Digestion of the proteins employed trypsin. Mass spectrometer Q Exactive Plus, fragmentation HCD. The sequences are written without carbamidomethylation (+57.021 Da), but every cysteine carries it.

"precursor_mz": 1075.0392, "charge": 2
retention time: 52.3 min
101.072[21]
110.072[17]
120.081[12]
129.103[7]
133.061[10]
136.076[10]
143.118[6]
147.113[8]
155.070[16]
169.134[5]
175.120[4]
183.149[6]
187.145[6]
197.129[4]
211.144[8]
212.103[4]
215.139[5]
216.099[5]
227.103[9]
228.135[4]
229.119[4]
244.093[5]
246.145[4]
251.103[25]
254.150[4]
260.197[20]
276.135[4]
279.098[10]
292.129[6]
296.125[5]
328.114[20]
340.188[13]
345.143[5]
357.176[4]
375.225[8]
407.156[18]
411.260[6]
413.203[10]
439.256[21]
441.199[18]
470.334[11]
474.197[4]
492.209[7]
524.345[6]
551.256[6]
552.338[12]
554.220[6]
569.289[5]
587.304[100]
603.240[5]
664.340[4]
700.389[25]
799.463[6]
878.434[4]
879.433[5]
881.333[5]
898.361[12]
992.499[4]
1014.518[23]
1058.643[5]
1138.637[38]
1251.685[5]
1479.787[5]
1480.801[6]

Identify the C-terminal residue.
Lysine [K].

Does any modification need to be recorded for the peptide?
None to report.

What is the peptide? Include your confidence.
DYQFTNEIPELVIPDDLK, 0.99

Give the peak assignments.
| m/z | ion |
|---|---|
| 587.30 | y5 |
| 1138.64 | y10 |
| 700.39 | y6 |
| 251.10 | a2 |
| 101.07 | Imm-Q |
| 439.26 | int. PELV |
| 260.20 | y2 |
| 328.11 | int. PDD |
| 407.16 | b3 |
| 441.20 | int. IPDD |
| 340.19 | int. EIP |
| 898.36 | b7 |
| 120.08 | Imm-F |
| 552.34 | int. PELVI |
| 279.10 | b2 |
| 136.08 | Imm-Y |
| 227.10 | int. PE |
| 211.14 | int. IP |
| 375.23 | y3 |
| 147.11 | y1 |
| 129.10 | y1-H2O |
| 492.21 | int. FTNE |
| 292.13 | int. YQ |
| 554.22 | b4 |
| 799.46 | y7 |
| 183.15 | int. IP-CO |
| 244.09 | int. NE |
| 216.10 | int. TN |
| 881.33 | b7-NH3 |
| 345.14 | int. TNE |
| 569.29 | y5-H2O |
| 276.14 | int. QF |
| 229.12 | int. DL |
| 357.18 | int. NEI |

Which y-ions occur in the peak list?
y1, y2, y3, y5, y6, y7 and y10.

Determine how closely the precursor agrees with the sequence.
Referenced to the computed m/z of 1075.0386, the error is +0.5 ppm.